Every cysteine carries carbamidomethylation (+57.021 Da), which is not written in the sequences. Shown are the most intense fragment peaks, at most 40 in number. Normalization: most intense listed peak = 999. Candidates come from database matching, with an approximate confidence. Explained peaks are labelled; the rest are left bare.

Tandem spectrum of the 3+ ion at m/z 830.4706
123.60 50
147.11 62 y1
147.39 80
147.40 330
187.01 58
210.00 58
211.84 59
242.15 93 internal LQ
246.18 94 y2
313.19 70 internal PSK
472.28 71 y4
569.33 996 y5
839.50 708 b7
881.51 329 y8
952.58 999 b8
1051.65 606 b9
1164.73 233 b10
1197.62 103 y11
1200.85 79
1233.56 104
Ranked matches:
1. ILREDLVLVLQSDNPSKPPEVK (90%)
PTMs: none
Calculated monoisotopic mass: 2488.3901 Da
Precursor mass error: -0.0 ppm
Share of listed intensity explained: 84%
Backbone bonds with an ion: 10 of 21
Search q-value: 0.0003
Protein: tRNA (cytosine(34)-C(5))-methyltransferase (LOC113494141, A0A7E5VIP3)
Residues: 598-619
Species: Trichoplusia ni
Precursor neutral mass: 2488.390 Da
Residues whose order the peaks leave open: I1-V7, S12-N14, P15-K17, P19-E20

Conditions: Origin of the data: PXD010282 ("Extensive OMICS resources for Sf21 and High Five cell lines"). Species in the dataset: Spodoptera frugiperda and Trichoplusia ni. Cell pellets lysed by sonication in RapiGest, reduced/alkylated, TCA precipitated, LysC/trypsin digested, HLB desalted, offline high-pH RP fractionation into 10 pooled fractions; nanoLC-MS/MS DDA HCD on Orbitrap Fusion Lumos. Sample details: strain: High Five; material: cells; extract: tryptic peptides, high pH reversed-phase prefractionated; method: MaxQuant Andromeda peak list, HCD FTMS. Enzyme: trypsin. Note that fragments of known charge are reported as if singly charged.